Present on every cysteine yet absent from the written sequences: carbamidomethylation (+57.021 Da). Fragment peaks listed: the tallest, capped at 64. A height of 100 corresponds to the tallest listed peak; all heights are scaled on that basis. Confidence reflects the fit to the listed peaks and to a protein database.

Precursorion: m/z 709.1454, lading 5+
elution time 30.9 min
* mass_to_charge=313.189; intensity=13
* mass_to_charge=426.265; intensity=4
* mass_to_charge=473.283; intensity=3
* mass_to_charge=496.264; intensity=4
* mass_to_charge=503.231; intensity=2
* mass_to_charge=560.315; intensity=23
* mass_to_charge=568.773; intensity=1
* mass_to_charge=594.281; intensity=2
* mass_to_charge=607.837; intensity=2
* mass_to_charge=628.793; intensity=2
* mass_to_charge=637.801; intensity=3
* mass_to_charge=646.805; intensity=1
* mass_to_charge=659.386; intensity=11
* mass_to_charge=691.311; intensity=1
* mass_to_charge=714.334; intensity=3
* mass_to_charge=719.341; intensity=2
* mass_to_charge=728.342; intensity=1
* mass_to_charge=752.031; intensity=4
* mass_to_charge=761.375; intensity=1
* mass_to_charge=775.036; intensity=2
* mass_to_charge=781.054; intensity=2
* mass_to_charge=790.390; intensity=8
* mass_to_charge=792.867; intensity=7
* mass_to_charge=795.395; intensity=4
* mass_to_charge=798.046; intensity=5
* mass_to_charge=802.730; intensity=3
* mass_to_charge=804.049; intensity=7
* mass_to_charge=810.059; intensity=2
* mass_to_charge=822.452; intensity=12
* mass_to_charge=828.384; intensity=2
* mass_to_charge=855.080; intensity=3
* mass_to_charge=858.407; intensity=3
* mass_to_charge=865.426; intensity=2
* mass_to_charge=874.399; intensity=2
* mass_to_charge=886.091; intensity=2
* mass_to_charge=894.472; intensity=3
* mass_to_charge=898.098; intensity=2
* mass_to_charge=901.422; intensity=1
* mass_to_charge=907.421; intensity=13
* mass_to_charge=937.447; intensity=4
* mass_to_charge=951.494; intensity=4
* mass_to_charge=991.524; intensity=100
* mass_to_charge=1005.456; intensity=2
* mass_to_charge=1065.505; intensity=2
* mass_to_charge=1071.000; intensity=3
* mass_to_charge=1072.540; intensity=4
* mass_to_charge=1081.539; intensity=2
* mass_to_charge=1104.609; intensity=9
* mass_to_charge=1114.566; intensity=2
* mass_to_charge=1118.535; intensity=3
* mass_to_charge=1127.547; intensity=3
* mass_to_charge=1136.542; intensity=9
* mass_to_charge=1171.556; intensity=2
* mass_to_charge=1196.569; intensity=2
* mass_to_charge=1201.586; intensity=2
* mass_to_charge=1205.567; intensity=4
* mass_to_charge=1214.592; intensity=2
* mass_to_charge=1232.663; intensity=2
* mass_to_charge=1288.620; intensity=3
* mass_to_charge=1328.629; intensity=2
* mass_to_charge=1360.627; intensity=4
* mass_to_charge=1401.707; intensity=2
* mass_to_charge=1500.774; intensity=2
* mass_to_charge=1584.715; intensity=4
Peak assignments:
| m/z | ion |
|---|---|
| 473.283 | y4+ |
| 560.315 | y5+ +S |
| 659.386 | y6+ +V |
| 822.452 | y7+ +Y |
| 951.494 | y8+ +E |
| 1114.566 | y9+ +Y |
| 1201.586 | y10+ +S |
| 1288.620 | y11+ +S |
| 1401.707 | y12+ +L |
| 1500.774 | y13+ +V |
| 1081.539 | y20++ |
| 802.730 | y22+++ +PM(+15.99) |
| 691.311 | b7+ |
| 790.390 | b8+ +V |
| 937.447 | b9+ +F |
| 1065.505 | b10+ +Q |
| 1136.542 | b11+ +A |
| 568.773 | b11++ |
| 719.341 | b14++ +PM(+15.99)G |
| 1071.000 | b21++ |
| 714.334 | b21+++ |
| 1127.547 | b22++ +L |
| 752.031 | b22+++ |
| 781.054 | b23+++ +S |
| 1214.592 | b24++ +S |
| 810.059 | b24+++ |
| 1360.627 | b26++ +YE |
| 907.421 | b26+++ |
| 1072.540 | y20-H2O++ |
| 1118.535 | b11-H2O+ |
| 1205.567 | b24-H2O++ |
Possible sequences:
#1 GKGM(+15.99)VDSVFQAPM(+15.99)GTGTHHAVLSSYEYVSQGLR, 99%
Molecular formula: C153H237N43O50S2
Theoretical neutral mass: 3540.6766 Da
Error: +4.0 ppm
Explained intensity: 41%
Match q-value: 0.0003
Stretches of unproven order: G1-S7, P12-M13, T15-A20, Q30-R33
Apparently also in the isolation window: IAQIPVSEAYLGR [z=2] - b3+ 313.189, y8+ 894.472, y9+ 991.524, y10+ 1104.609, y11+ 1232.663

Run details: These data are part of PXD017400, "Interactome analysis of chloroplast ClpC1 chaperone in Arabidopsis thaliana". Sample species: Arabidopsis thaliana. Conditions of this sample: material: rosette leaf, StrepTactin affinity eluate. Digestion enzyme: trypsin. Data acquired on Q Exactive.